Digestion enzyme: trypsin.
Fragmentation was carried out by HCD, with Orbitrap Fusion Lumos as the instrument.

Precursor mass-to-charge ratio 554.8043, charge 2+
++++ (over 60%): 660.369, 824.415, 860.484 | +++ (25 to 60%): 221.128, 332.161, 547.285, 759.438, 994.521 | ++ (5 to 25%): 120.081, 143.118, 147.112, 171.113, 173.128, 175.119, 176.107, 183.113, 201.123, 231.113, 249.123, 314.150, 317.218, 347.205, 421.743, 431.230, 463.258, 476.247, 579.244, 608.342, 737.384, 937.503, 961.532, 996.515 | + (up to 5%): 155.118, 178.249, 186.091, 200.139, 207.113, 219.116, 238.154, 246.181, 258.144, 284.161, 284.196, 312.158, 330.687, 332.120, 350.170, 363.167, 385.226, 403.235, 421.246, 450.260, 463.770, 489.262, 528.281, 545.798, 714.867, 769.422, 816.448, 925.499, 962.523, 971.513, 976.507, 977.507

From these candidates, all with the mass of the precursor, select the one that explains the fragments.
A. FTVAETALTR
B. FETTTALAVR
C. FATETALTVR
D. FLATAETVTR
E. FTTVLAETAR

FTTVLAETAR, listed as E.

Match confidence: 0.99
Interpreted peaks:
immonium F: 120.08
int(TV-CO): 173.13
y1: 175.12
int(TV-H2O): 183.11
int(TV): 201.12
a2: 221.13
b2-H2O: 231.11
b2: 249.12
y6++: 330.69
b3-H2O: 332.16
y3: 347.21
b3: 350.17
y8-H2O++: 421.74
b4-H2O: 431.23
y4: 476.25
precursor-H2O++: 545.80
y5: 547.29
y6: 660.37
y7: 759.44
y8: 860.48
y9: 961.53
Probable second peptide in the scan: LGLSEYQAVK (2+, m/z 554.31): y1 147.11, b2 171.11, y2 246.18, b3 284.20, y3 317.22, y5 608.34, y6 737.38, y7 824.42, y8 937.50, y9 994.52